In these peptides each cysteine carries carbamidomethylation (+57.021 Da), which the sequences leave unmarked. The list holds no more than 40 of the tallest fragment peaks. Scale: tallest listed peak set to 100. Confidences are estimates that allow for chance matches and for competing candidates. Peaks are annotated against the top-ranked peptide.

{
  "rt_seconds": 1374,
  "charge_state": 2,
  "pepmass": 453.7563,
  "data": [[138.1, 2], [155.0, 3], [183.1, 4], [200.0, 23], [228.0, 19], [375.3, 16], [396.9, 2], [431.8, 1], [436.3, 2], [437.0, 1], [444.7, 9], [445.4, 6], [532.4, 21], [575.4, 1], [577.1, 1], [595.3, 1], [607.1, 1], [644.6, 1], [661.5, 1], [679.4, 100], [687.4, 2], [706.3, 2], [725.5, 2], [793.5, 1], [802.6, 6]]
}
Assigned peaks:
m/z 532.4: y5
m/z 679.4: y6 +F
m/z 396.9: y7++ +L
m/z 228.0: b2 +NL
m/z 375.3: b3 +F
m/z 200.0: a2
m/z 444.7: precursor-H2O++
Possible identities:
1. NLFGQTVK (prob. 99%)
Modifications: none | Mass error: +1.1 ppm | Cleavages seen: 3 of 7 | Precursor neutral mass: 905.498 Da | Residues whose order the peaks leave open: G4-K8

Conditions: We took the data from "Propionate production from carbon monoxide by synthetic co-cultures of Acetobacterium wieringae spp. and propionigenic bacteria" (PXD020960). The study's record names Acetobacterium wieringae and Anaerotignum neopropionicum DSM 3847. Sample conditions: strain: Acetobacterium wieringae strain JM + Anaerotignum neopropionicum DSM 3847; material: cell pellet; treatment: carbon monoxide with 20 mM acetate; medium: basal medium with 1 mM formate, 0.1 g/L yeast extract, 20 mM acetate, CO/N2/CO2 (50:30:20) headspace; time: day 4; extract: SDS lysate, in-gel trypsin digest; fraction: gel slice 1. The digesting enzyme was trypsin. The instrument in this experiment was LTQ Orbitrap; ions were fragmented by CID. Fragments were measured at unit resolution, so match them within 0.5 m/z.